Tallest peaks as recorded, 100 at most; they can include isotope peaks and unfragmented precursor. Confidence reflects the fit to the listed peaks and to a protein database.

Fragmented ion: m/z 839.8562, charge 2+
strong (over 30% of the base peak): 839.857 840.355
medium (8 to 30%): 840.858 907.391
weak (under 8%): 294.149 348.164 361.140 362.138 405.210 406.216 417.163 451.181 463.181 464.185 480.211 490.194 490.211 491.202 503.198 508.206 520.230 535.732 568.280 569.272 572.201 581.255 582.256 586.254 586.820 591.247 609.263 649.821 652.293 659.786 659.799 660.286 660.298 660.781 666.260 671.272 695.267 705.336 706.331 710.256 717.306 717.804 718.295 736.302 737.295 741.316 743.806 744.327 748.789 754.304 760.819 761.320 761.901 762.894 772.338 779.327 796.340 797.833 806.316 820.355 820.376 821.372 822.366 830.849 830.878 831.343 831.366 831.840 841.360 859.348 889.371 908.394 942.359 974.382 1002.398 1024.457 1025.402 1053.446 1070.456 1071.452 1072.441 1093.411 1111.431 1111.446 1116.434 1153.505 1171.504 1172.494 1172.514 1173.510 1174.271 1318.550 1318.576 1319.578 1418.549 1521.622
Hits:
* SASDFTYSDHYSGNK [almost certain, 99%]
Molecular formula: C72H99N19O28
Intensity explained: 87%
Cleavages seen: 12 of 14
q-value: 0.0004
Taxon: Pichia kudriavzevii
Neutral mass: 1677.698 Da
Residues whose order the peaks leave open: S12-G13, N14-K15
Fragment assignments: 839.857 -> prec 2+; 840.355 -> prec 2+ isotope; 840.858 -> prec 2+ 2nd isotope; 907.391 -> y8; 1070.456 -> y9; 831.343 -> prec-H2O 2+ isotope; 830.849 -> prec-H2O 2+; 760.819 -> y13 2+; 1171.504 -> y10; 361.140 -> b4; 761.320 -> y13 2+ isotope; 568.280 -> y5; 754.304 -> b7-H2O; 609.263 -> b6; 508.206 -> b5; 717.306 -> y12 2+; 841.360 -> prec 2+ 3rd isotope; 591.247 -> b6-H2O; 1071.452 -> y9 isotope; 705.336 -> y6; 908.394 -> y8 isotope; 451.181 -> int(SDFT); 480.211 -> a5; 659.786 -> y11 2+; 586.254 -> y10 2+; 820.355 -> y7; 1418.549 -> b13; 831.840 -> prec-H2O 2+ 2nd isotope; 490.194 -> b5-H2O; 796.340 -> y14 2+; 405.210 -> y4; 1172.514 -> y10 isotope; 535.732 -> y9 2+; 660.286 -> y11 2+ isotope; 974.382 -> b9; 1153.505 -> y10-H2O; 1053.446 -> y9-NH3; 1173.510 -> y10 2nd isotope; 1318.576 -> y11; 1093.411 -> b10-H2O; 581.255 -> a6; 717.804 -> y12 2+ isotope; 859.348 -> b8; 889.371 -> y8-H2O; 1111.431 -> b10

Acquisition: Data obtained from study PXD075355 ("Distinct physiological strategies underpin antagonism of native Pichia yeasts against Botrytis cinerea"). Organisms in this study: Pichia kudriavzevii and Pichia kluyveri. Sample details: material: cells from culture; treatment: mono-culture. The protein sample was treated with trypsin for digestion. The instrument used was timsTOF Pro.